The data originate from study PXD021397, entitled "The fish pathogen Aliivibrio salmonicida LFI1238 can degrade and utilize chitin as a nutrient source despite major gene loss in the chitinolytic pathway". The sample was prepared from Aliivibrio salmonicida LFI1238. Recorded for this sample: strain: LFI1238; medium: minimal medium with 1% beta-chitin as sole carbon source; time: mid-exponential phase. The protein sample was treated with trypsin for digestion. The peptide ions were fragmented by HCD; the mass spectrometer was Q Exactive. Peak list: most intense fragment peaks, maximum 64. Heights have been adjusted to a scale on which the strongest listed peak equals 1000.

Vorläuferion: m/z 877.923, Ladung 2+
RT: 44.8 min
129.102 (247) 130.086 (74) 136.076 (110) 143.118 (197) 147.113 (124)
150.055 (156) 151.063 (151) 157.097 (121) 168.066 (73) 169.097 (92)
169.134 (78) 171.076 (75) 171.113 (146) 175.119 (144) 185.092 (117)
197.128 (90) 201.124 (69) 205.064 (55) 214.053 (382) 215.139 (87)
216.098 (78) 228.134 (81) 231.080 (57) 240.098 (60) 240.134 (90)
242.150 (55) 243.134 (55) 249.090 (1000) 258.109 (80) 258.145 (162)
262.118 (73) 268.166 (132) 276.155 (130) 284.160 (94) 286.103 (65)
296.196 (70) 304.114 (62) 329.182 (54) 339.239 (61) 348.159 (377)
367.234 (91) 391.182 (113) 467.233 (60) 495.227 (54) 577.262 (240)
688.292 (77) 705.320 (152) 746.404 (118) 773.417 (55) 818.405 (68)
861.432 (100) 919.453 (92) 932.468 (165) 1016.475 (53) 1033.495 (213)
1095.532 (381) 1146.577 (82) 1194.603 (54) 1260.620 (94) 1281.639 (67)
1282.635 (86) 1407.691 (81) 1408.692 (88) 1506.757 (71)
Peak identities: y1 (147.113), y2 (276.155), y3 (391.182), y4 (577.262), y5 (705.320), y6 (818.405), y7 (919.453), y8 (1033.495), y9 (1146.577), y10 (1260.620), y11 (1407.691), y12 (1506.757), b2 (249.090), b3 (348.159), b4 (495.227), y1-H2O (129.102), y1-NH3 (130.086), y2-H2O (258.145), y5-NH3 (688.292), y8-NH3 (1016.475), b2-CH4SO (185.092), b2-H2O (231.080), b3-CH4SO (284.160), a4 (467.233), int. TL-H2O (197.128), int. TL (215.139), int. NT (216.098), int. NI (228.134), int. LQ (242.150), int. FN (262.118), int. INT (329.182), y11 isotope (1408.692)
Proposed peptide: TM(+15.99)VFNINTLQWDEK (confidence 0.99)
Elemental formula: C78H119N19O25S
Intensity explained: 55%
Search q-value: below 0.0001
Protein match: Glycerol kinase (glpK, B6ER09)
Species: Aliivibrio salmonicida
Precursor neutral mass: 1753.831 Da
Residues the ladder does not order: T1-M2